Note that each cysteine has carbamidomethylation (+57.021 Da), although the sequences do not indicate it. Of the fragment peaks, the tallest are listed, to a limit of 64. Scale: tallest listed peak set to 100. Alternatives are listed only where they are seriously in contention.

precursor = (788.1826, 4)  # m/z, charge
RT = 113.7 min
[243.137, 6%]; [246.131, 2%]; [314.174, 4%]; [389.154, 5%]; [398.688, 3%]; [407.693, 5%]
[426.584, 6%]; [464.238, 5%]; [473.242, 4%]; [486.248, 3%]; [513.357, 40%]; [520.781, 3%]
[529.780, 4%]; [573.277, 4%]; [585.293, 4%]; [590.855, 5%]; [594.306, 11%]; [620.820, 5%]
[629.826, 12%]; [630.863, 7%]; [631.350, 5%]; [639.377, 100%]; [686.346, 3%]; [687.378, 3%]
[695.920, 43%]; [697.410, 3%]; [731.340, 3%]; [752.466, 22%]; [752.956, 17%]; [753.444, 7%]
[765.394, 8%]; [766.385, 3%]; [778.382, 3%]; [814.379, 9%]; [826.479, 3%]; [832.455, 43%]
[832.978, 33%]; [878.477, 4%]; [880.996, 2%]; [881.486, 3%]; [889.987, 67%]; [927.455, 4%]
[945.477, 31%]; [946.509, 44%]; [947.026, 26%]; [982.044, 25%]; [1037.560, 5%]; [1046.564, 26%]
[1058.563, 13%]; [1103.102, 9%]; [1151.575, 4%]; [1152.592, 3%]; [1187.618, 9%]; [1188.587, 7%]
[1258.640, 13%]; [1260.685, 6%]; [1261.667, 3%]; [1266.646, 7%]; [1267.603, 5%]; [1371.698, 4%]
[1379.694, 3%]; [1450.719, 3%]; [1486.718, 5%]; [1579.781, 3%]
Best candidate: KDGNASGTTLLEALDCILPPTRPTDKPLR
Reliability: confident, 99%
Next best: none
Modified residues: only the fixed ones
Calculated monoisotopic mass: 3148.6550 Da
Mass error: +14.7 ppm
Residues the ladder does not order: K1-G7, T9-L10, P20-R22, P23-T24, K26-R29
Marked peaks:
y11(2+) 639.377
y15(2+) 889.987
y16(2+) 946.509
y14(2+) 832.455
y12(2+) 695.920
y4 513.357
b10 945.477
y18(2+) 1046.564
y17(2+) 982.044
y13(2+) 752.466
b13 1258.640
b11 1058.563
b13(2+) 629.826
b12(2+) 594.306
y19(2+) 1103.102
b9-H2O 814.379
y11-NH3(2+) 630.863
int LE 243.137
y22(2+) 1260.685
y11(3+) 426.584
y10(2+) 590.855
b9-H2O(2+) 407.693
y18-H2O(2+) 1037.560
int LDC 389.154
b13-H2O(2+) 620.820
y16(3+) 631.350
b10-H2O(2+) 464.238
b15 1486.718
b10-H2O 927.455
b10(2+) 473.242
int LEA 314.174
b11(2+) 529.780
b14 1371.698
b12-H2O(2+) 585.293
y7 826.479
y15-NH3(2+) 881.486
b14(2+) 686.346
b8 731.340
b24(2+) 1261.667
b11-H2O(2+) 520.781

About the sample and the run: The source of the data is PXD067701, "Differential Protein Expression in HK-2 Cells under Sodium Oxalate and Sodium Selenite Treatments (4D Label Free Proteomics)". Sample source (organism): Homo sapiens. The sample: strain: HK-2; material: cells; treatment: sodium oxalate. Proteolysis: trypsin. These are HCD spectra acquired on Q Exactive.